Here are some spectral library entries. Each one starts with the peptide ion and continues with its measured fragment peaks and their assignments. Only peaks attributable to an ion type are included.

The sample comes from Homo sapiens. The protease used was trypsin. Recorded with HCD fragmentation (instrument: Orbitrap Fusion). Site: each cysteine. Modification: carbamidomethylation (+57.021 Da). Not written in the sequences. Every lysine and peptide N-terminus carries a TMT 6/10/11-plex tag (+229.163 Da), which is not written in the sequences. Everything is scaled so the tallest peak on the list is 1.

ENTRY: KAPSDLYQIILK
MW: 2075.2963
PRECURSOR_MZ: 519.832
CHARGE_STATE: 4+
MZ|Rel. Int.|assignment
101.071|0.077|Imm-Q
136.076|0.282|Imm-Y
230.170|0.073|cleaved tag
292.129|0.036|int(YQ)
376.275|0.438|y_1
479.292|0.639|b_5²⁺
489.360|0.786|y_2
535.834|0.745|b_6²⁺
602.444|0.416|y_3
617.366|0.606|b_7²⁺
681.395|1.000|b_8²⁺
715.528|0.148|y_4
729.424|0.034|b_9-NH3²⁺
737.938|0.191|b_9²⁺
1233.728|0.052|b_7
Probability: 0.99

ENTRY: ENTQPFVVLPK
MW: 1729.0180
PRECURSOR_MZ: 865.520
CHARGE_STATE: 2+
MZ|Rel. Int.|assignment
230.170|0.505|cleaved tag
344.196|0.066|int(PFV)
359.213|0.090|b_1
376.275|0.329|y_1
473.328|1.000|y_2
574.303|0.167|b_3
586.413|0.265|y_3
674.367|0.193|a_4
684.352|0.072|b_4-H2O
685.482|0.128|y_4
702.361|0.610|b_4
857.005|0.151|precursor-NH3²⁺
946.486|0.169|b_6
1028.669|0.364|y_7
1045.551|0.288|b_7
1144.621|0.327|b_8
1257.703|0.302|b_9
Probability: 0.99

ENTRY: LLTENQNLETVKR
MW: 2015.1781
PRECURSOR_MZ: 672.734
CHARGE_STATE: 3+
MZ|Rel. Int.|assignment
101.071|0.189|Imm-Q
175.119|0.485|y_1
230.170|1.000|cleaved tag
243.109|0.212|int(NQ)
315.259|0.269|a_1
343.254|0.644|b_1
366.750|0.366|y_4²⁺
456.339|0.418|b_2
515.352|0.195|y_2-NH3
557.386|0.249|b_3
665.888|0.308|y_9²⁺
667.063|0.717|precursor-NH3³⁺
686.428|0.453|b_4
715.467|0.202|y_4-NH3
732.495|0.138|y_4
780.932|0.432|y_11²⁺
837.474|0.667|y_12²⁺
844.512|0.201|y_5-NH3
861.537|0.194|y_5
928.533|0.183|b_6
1042.578|0.212|b_7
Probability: 0.99